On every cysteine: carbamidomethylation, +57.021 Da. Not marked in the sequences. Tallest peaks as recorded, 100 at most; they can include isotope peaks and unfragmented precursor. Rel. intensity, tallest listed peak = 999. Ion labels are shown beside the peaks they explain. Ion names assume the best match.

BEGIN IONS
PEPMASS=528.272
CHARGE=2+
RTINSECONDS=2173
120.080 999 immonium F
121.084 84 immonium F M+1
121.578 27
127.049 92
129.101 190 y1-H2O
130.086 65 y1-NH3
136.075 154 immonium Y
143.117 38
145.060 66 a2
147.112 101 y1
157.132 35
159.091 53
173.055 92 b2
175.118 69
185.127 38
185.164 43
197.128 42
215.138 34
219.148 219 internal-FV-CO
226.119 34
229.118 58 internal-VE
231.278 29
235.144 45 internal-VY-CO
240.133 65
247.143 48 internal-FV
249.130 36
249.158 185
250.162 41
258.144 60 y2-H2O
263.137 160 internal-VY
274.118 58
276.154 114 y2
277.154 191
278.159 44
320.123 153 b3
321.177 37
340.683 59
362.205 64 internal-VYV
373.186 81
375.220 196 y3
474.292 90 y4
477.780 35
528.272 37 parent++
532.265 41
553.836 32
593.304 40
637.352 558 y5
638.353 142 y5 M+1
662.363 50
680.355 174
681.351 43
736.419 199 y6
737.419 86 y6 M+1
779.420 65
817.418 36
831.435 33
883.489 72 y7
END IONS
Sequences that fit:
#1 GDFVYVVEK - confident, 99%
Mods: none | Chemical formula: C50H74N10O15 | Calculated monoisotopic mass: 1054.5335 Da | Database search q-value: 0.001 | Protein: NCK (Non-Catalytic region of tyrosine Kinase) adaptor protein family (nck-1, Q95PX0) | Protein positions: 138-146 | Organism: Caenorhabditis elegans | Neutral mass: 1054.529 Da

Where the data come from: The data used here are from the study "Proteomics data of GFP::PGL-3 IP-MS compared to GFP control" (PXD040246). Taxonomy: Caenorhabditis elegans. Conditions of this sample: material: embryos; treatment: heat stress (26 °C); extract: GFP-Trap immunoprecipitation. For digestion, trypsin was used. Acquisition details: instrument Orbitrap Exploris 480, fragmentation HCD.